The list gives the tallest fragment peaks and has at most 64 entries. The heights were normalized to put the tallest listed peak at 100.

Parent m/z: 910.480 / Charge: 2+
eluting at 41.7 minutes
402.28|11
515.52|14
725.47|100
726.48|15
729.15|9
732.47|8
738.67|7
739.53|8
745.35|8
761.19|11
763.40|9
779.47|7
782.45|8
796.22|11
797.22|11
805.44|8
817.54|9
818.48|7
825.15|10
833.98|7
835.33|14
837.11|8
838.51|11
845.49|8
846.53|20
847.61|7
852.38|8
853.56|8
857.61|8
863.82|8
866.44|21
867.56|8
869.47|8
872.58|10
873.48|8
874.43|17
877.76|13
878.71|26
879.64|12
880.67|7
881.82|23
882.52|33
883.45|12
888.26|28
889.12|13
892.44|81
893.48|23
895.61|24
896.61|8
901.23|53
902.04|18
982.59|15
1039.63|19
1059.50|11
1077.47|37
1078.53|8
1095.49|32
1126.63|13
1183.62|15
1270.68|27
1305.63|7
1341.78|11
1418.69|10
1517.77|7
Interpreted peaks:
- y3+, 402.28
- y6+, 725.47
- y7+, 838.51
- y8+, 895.61
- y9+, 982.59
- y10+, 1039.63
- y11+, 1126.63
- y12+, 1183.62
- y13+, 1270.68
- y14+, 1341.78
- b12+, 1095.49
- b14+, 1305.63
- b15+, 1418.69
- b16+, 1517.77
- b8-H2O+, 763.40
- b12-H2O+, 1077.47
- p-H2O++, 901.23
- y6+ M+1, 726.48
- y8+ M+1, 896.61
- b12-H2O+ M+1, 1078.53
Candidates, best first:
* YDVTASGSGSGLPLLVQR, probability 0.99
Monoisotopic mass: 1818.9476 Da
Cleavages seen: 12 of 17
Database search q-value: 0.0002
Neutral mass: 1818.945 Da
Order taken from the database: Y1-T4, P13-L14, Q17-R18

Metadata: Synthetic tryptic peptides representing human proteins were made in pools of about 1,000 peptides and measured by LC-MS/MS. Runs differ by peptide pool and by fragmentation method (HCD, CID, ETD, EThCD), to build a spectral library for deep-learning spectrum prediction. Experimental condition: run type: standard; material: synthetic tryptic peptide pool. The mass spectrometer used was Orbitrap Fusion ETD, with CID as the fragmentation method. Fragment masses are of low resolution, good to about 0.5 m/z. Material: synthetic peptides.